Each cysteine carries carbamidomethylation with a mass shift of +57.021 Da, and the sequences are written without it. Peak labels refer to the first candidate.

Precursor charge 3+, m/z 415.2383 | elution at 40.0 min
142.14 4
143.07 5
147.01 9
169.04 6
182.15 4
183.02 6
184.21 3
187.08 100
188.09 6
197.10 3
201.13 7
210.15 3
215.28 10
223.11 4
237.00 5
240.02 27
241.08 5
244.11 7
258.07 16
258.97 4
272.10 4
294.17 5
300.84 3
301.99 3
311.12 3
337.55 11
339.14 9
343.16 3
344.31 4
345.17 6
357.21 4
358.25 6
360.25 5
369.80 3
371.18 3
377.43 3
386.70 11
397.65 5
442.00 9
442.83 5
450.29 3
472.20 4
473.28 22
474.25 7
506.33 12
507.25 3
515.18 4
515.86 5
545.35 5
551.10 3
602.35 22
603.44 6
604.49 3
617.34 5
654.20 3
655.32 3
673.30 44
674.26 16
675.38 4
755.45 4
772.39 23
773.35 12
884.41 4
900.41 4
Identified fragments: 147.01 = y1; 187.08 = a2; 197.10 = b2-H2O; 258.07 = y7+++; 337.55 = y6++; 360.25 = y3; 386.70 = y7++; 472.20 = b4; 473.28 = y4; 474.25 = y4 isotope; 506.33 = y9-H2O++; 602.35 = y5; 603.44 = y5 isotope; 673.30 = y6; 674.26 = y6 isotope; 772.39 = y7; 773.35 = y7 isotope; 884.41 = b8; 900.41 = y8
Peptide call: TIEQVAELRGK
Confidence in the match: 0.99
Mods: none
Formula: C53H94N16O18
Explained intensity: 59%
From protein: Small ribosomal subunit protein uS5 (rpsE, D6GQ55)
Protein positions: 151-161
Organism: Filifactor alocis

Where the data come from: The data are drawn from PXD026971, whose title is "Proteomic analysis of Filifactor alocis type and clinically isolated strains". The sample is from Filifactor alocis. The study compares the whole proteomes of a Filifactor alocis reference strain and nine clinical oral isolates by label-free quantification, in triplicate cultures per strain. Strains carrying the RTX toxin gene ftxA are compared with strains lacking it. Cleavage enzyme: trypsin. Spectra were acquired by HCD fragmentation; the instrument was Orbitrap Fusion. The fragment scans are low resolution (about ±0.5 m/z).